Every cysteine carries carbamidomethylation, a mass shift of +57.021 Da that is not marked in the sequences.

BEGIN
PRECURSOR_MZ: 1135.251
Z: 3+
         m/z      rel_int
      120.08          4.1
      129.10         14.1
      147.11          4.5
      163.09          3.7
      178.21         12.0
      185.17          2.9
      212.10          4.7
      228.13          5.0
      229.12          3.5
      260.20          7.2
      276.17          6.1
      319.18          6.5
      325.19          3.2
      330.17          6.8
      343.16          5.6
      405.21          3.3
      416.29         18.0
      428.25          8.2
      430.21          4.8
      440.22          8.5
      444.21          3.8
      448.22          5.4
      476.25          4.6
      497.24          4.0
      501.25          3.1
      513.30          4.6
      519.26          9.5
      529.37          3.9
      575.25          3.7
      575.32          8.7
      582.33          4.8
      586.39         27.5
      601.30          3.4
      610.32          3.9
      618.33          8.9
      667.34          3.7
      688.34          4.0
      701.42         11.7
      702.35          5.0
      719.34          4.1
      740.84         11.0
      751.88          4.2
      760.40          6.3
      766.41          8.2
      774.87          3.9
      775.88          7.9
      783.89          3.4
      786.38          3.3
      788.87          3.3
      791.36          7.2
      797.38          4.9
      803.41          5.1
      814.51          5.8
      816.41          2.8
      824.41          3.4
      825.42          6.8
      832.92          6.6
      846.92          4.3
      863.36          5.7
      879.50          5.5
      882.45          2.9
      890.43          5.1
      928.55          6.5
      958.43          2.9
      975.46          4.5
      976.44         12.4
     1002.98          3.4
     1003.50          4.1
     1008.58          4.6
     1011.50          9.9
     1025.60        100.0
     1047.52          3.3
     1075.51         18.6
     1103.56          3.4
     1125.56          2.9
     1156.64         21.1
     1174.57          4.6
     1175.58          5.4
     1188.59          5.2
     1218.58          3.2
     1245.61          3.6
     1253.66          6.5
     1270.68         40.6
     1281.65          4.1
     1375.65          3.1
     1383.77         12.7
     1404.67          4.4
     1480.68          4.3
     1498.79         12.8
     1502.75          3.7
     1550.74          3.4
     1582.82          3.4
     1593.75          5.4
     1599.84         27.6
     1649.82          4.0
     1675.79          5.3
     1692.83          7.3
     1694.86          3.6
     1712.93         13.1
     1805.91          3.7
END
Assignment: FKEAVGQGDK(+42.01)DFDLVITDINMPNLDGIGVIK 0.99
PTMs: acetylation on K10; Calculated mass: 3402.7381 Da; Explained intensity: 57%; Order taken from the database: F1-K2, G6-Q7, G8-V15, G28-V29
Ion assignments: 120.08 [imm(F)], 129.10 [y1-H2O], 147.11 [y1], 212.10 [PN internal], 228.13 [IN internal], 229.12 [DL internal], 260.20 [y2], 276.17 [b2], 325.19 [PNL internal], 330.17 [ITD internal], 343.16 [GDK(+42.01) internal], 405.21 [b3], 416.29 [y4], 428.25 [KEAV internal], 440.22 [PNLD internal], 444.21 [TDIN internal], 476.25 [b4], 497.24 [PNLDG internal], 513.30 [y10++], 529.37 [y5], 575.32 [b5], 586.39 [y6], 610.32 [PNLDGI internal], 701.42 [y7], 760.40 [b7], 814.51 [y8], 928.55 [y9], 1008.58 [y10-NH3], 1025.60 [y10], 1156.64 [y11], 1253.66 [y12-NH3], 1270.68 [y12], 1383.77 [y13], 1498.79 [y14], 1582.82 [y15-NH3], 1599.84 [y15], 1712.93 [y16]

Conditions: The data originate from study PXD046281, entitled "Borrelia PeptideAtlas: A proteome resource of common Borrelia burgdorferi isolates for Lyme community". The sample was obtained from Borreliella burgdorferi.